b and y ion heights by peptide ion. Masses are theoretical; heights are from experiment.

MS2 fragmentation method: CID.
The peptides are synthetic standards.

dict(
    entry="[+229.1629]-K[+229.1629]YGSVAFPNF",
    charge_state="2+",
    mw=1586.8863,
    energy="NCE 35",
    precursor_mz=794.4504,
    msms=[(606.363,1.000,"b7(2+)"),(1211.719,0.880,"b7"),(532.829,0.600,"b6(2+)"),(377.182,0.310,"y3"),(1064.651,0.300,"b6"),(711.911,0.290,"b9(2+)"),(497.310,0.160,"b5(2+)"),(993.613,0.140,"b5"),(524.250,0.100,"y4"),(654.889,0.060,"b8(2+)"),(587.428,0.050,"b1"),(280.129,0.030,"y2"),(750.491,0.030,"b2"),(894.545,0.030,"b4"),(807.513,0.010,"b3")]
)

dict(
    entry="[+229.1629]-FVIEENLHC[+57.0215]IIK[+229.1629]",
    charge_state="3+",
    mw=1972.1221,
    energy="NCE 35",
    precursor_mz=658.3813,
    msms=[(762.474,1.000,"y4"),(489.360,0.790,"y2"),(686.350,0.790,"b9(2+)"),(602.444,0.680,"y3"),(1074.603,0.590,"b7"),(450.270,0.490,"y5(2+)"),(606.335,0.480,"b8(2+)"),(376.276,0.400,"y1"),(799.434,0.320,"b11(2+)"),(961.519,0.310,"b6"),(742.892,0.240,"b10(2+)"),(899.533,0.240,"y5"),(628.355,0.230,"y8(2+)"),(718.434,0.230,"b4"),(563.834,0.120,"y7(2+)"),(847.476,0.120,"b5"),(589.391,0.100,"b3"),(377.239,0.080,"b1"),(506.812,0.070,"y6(2+)"),(476.307,0.040,"b2"),(749.418,0.040,"y10(2+)"),(381.741,0.030,"y4(2+)"),(1012.617,0.020,"y6"),(692.876,0.010,"y9(2+)"),(1211.662,0.010,"b8")]
)

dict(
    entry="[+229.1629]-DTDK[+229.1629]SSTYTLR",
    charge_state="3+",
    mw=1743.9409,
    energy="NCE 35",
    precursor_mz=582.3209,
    msms=[(561.272,1.000,"b3"),(592.845,0.945,"y8(2+)"),(729.380,0.746,"b9(2+)"),(785.922,0.545,"b10(2+)"),(700.883,0.527,"y10(2+)"),(678.856,0.382,"b8(2+)"),(459.768,0.218,"b4(2+)"),(597.324,0.200,"b7(2+)"),(175.119,0.127,"y1"),(345.197,0.127,"b1"),(546.800,0.127,"b6(2+)"),(552.314,0.127,"y4"),(650.359,0.109,"y9(2+)"),(503.284,0.091,"b5(2+)"),(653.362,0.055,"y5"),(740.394,0.055,"y6"),(827.426,0.055,"y7"),(288.203,0.036,"y2"),(389.251,0.036,"y3"),(446.245,0.036,"b2"),(1005.562,0.036,"b5")]
)

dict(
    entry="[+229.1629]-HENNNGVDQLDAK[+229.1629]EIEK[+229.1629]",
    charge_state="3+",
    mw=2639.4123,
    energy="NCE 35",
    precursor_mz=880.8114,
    msms=[(588.374,1.000,"y6(2+)"),(766.458,0.320,"y9(2+)"),(1109.517,0.290,"b8"),(1465.687,0.230,"b11"),(1133.079,0.190,"b16(2+)"),(1073.081,0.170,"y15(2+)"),(376.276,0.110,"y1"),(618.402,0.100,"y3"),(947.495,0.100,"b13(2+)"),(1012.016,0.100,"b14(2+)"),(747.445,0.080,"y4"),(823.972,0.080,"y10(2+)"),(496.272,0.070,"b2"),(645.887,0.070,"y7(2+)"),(1068.558,0.070,"b15(2+)"),(1137.603,0.070,"y16(2+)"),(1175.740,0.070,"y6"),(367.229,0.060,"b1"),(505.318,0.060,"y2"),(838.401,0.060,"b5"),(552.855,0.050,"y5(2+)"),(610.315,0.050,"b3"),(724.358,0.050,"b4"),(994.490,0.050,"b7"),(1290.767,0.050,"y7"),(702.429,0.040,"y8(2+)"),(902.017,0.040,"y12(2+)"),(959.038,0.040,"y13(2+)"),(1104.703,0.040,"y5"),(448.215,0.030,"b6(2+)"),(619.292,0.030,"b9(2+)"),(1016.060,0.030,"y14(2+)"),(497.749,0.020,"b7(2+)"),(733.347,0.020,"b11(2+)"),(895.422,0.020,"b6"),(1237.576,0.020,"b9"),(1350.660,0.020,"b10"),(1403.851,0.020,"y8"),(1531.910,0.020,"y9"),(555.262,0.010,"b8(2+)"),(1536.724,0.010,"b12"),(1646.937,0.010,"y10")]
)